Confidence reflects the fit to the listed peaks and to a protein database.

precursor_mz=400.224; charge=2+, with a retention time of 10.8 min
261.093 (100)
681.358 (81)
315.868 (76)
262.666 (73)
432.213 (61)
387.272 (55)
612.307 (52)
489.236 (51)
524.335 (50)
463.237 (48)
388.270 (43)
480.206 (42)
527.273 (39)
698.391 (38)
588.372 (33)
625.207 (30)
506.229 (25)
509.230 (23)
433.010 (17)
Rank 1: TSSHIVR
Posterior probability: 95%
Also possible: none in contention
Chemical formula: C33H58N12O11
Theoretical neutral mass: 798.4348 Da
Backbone bonds with an ion: 3 of 6
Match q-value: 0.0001
Residues the ladder does not order: I5-R7
Fragment annotation:
| m/z | ion |
|---|---|
| 262.666 | y4²⁺ |
| 387.272 | y3 |
| 524.335 | y4 |
| 681.358 | y6-NH3 |
| 698.391 | y6 |

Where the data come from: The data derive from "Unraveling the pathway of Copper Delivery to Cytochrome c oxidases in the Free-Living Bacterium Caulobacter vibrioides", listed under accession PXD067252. Source organism: Caulobacter vibrioides NA1000. The sample: strain: NA1000; material: whole cells. Protein digestion was performed with trypsin. The instrument in this experiment was timsTOF Pro.